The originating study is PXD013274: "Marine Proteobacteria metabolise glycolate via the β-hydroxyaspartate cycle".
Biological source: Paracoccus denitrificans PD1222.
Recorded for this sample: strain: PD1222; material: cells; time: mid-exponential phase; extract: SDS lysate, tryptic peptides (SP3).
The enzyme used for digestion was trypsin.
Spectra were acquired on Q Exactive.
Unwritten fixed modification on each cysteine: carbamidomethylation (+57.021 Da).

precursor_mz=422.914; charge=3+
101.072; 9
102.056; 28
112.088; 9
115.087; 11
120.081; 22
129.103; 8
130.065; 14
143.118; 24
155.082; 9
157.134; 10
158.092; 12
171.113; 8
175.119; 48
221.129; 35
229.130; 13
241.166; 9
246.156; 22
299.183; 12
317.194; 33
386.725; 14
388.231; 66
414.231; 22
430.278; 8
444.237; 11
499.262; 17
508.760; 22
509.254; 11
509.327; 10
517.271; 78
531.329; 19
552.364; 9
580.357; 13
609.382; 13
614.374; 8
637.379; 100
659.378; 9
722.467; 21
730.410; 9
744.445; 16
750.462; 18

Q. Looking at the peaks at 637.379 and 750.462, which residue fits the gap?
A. Subtraction gives 113.083, which matches the residue mass of leucine or isoleucine (L/I) (113.084).

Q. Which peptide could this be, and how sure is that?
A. AARPLAGIEAAAR, probability 99%

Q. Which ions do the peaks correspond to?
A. 175.119 (y1), 246.156 (y2), 317.194 (y3), 388.231 (y4), 517.271 (y5), 299.183 (b3), 580.357 (b6), 637.379 (b7), 750.462 (b8), 158.092 (y1-NH3), 229.130 (y2-NH3), 499.262 (y5-H2O), 115.087 (a2), 552.364 (a6), 609.382 (a7), 722.467 (a8), 143.118 (int GI-CO), 171.113 (int GI), 102.056 (E immonium), 112.088 (R-NH3 immonium)

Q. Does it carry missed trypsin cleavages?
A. No, none.

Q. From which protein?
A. Indole-3-glycerol phosphate synthase (trpC, A1B3Y7), residues 20 to 32.

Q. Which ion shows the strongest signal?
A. It is b7 at m/z 637.379: the first 7 residues (AARPLAG), charge 1+.